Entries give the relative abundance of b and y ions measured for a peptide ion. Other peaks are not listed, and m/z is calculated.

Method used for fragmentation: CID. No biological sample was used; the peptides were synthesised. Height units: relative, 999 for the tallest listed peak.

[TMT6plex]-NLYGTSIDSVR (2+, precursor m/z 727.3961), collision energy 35
m/z 274.187; intensity 30; assignment y(2) / m/z 344.213; intensity 300; assignment b(1) / m/z 361.219; intensity 739; assignment y(3) /
m/z 417.719; intensity 10; assignment y(8)^2 / m/z 457.297; intensity 250; assignment b(2) / m/z 476.246; intensity 40; assignment y(4) /
m/z 555.793; intensity 10; assignment y(10)^2 / m/z 589.330; intensity 40; assignment y(5) / m/z 620.361; intensity 300; assignment b(3) /
m/z 676.362; intensity 80; assignment y(6) / m/z 677.382; intensity 100; assignment b(4) / m/z 777.410; intensity 60; assignment y(7) /
m/z 778.430; intensity 120; assignment b(5) / m/z 834.432; intensity 290; assignment y(8) / m/z 865.462; intensity 140; assignment b(6) /
m/z 978.546; intensity 80; assignment b(7) / m/z 997.495; intensity 370; assignment y(9) / m/z 1093.573; intensity 999; assignment b(8) /
m/z 1110.579; intensity 220; assignment y(10) / m/z 1180.605; intensity 80; assignment b(9) / m/z 1279.673; intensity 130; assignment b(10)

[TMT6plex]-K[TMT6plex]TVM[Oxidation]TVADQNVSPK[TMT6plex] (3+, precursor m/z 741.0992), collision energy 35
m/z 376.276; intensity 418; assignment y(1) / m/z 394.276; intensity 70; assignment b(3)^2 / m/z 467.793; intensity 46; assignment b(4)^2 /
m/z 473.328; intensity 813; assignment y(2) / m/z 518.317; intensity 139; assignment b(5)^2 / m/z 544.301; intensity 46; assignment y(8)^2 /
m/z 560.361; intensity 999; assignment y(3) / m/z 567.852; intensity 279; assignment b(6)^2 / m/z 587.428; intensity 46; assignment b(1) /
m/z 593.835; intensity 23; assignment y(9)^2 / m/z 603.370; intensity 232; assignment b(7)^2 / m/z 659.429; intensity 395; assignment y(4) /
m/z 660.883; intensity 743; assignment b(8)^2 / m/z 688.476; intensity 46; assignment b(2) / m/z 717.877; intensity 46; assignment y(11)^2 /
m/z 724.913; intensity 325; assignment b(9)^2 / m/z 767.411; intensity 46; assignment y(12)^2 / m/z 773.472; intensity 349; assignment y(5) /
m/z 781.934; intensity 999; assignment b(10)^2 / m/z 787.544; intensity 46; assignment b(3) / m/z 817.935; intensity 116; assignment y(13)^2 /
m/z 831.468; intensity 883; assignment b(11)^2 / m/z 874.984; intensity 395; assignment b(12)^2 / m/z 901.530; intensity 256; assignment y(6) /
m/z 923.511; intensity 23; assignment b(13)^2 / m/z 934.580; intensity 23; assignment b(4) / m/z 1016.557; intensity 139; assignment y(7) /
m/z 1087.594; intensity 163; assignment y(8) / m/z 1134.696; intensity 46; assignment b(6) / m/z 1186.663; intensity 23; assignment y(9) /
m/z 1205.733; intensity 70; assignment b(7) / m/z 1320.760; intensity 46; assignment b(8)

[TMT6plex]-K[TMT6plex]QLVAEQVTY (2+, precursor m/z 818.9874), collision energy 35
m/z 499.842; intensity 70; assignment b(5)^2 / m/z 564.363; intensity 210; assignment b(6)^2 / m/z 587.428; intensity 30; assignment b(1) /
m/z 628.392; intensity 989; assignment b(7)^2 / m/z 677.927; intensity 999; assignment b(8)^2 / m/z 715.487; intensity 20; assignment b(2) /
m/z 728.450; intensity 470; assignment b(9)^2 / m/z 828.571; intensity 30; assignment b(3) / m/z 927.639; intensity 90; assignment b(4) /
m/z 998.676; intensity 60; assignment b(5) / m/z 1127.719; intensity 70; assignment b(6) / m/z 1255.777; intensity 40; assignment b(7) /
m/z 1354.846; intensity 20; assignment b(8)

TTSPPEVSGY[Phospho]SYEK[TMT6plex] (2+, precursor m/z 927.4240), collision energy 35
m/z 376.276; intensity 30; assignment y(1) / m/z 505.318; intensity 10; assignment y(2) / m/z 613.283; intensity 10; assignment b(6) /
m/z 668.382; intensity 10; assignment y(3) / m/z 712.351; intensity 40; assignment b(7) / m/z 734.334; intensity 40; assignment y(10)^2 /
m/z 755.414; intensity 30; assignment y(4) / m/z 782.860; intensity 999; assignment y(11)^2 / m/z 799.383; intensity 20; assignment b(8) /
m/z 826.376; intensity 300; assignment y(12)^2 / m/z 856.405; intensity 20; assignment b(9) / m/z 876.900; intensity 10; assignment y(13)^2 /
m/z 998.443; intensity 10; assignment y(5) / m/z 1055.465; intensity 50; assignment y(6) / m/z 1142.497; intensity 140; assignment y(7) /
m/z 1241.565; intensity 30; assignment y(8) / m/z 1467.661; intensity 20; assignment y(10)

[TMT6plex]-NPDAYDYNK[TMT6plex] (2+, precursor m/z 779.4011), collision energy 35
m/z 344.213; intensity 450; assignment b(1) / m/z 376.276; intensity 90; assignment y(1) / m/z 441.266; intensity 50; assignment b(2) /
m/z 490.319; intensity 90; assignment y(2) / m/z 556.293; intensity 799; assignment b(3) / m/z 607.798; intensity 40; assignment y(8)^2 /
m/z 627.330; intensity 130; assignment b(4) / m/z 653.382; intensity 999; assignment y(3) / m/z 768.409; intensity 100; assignment y(4) /
m/z 790.393; intensity 60; assignment b(5) / m/z 905.420; intensity 789; assignment b(6) / m/z 931.472; intensity 120; assignment y(5) /
m/z 1002.509; intensity 759; assignment y(6) / m/z 1068.484; intensity 50; assignment b(7) / m/z 1117.536; intensity 40; assignment y(7) /
m/z 1182.526; intensity 60; assignment b(8) / m/z 1214.589; intensity 709; assignment y(8)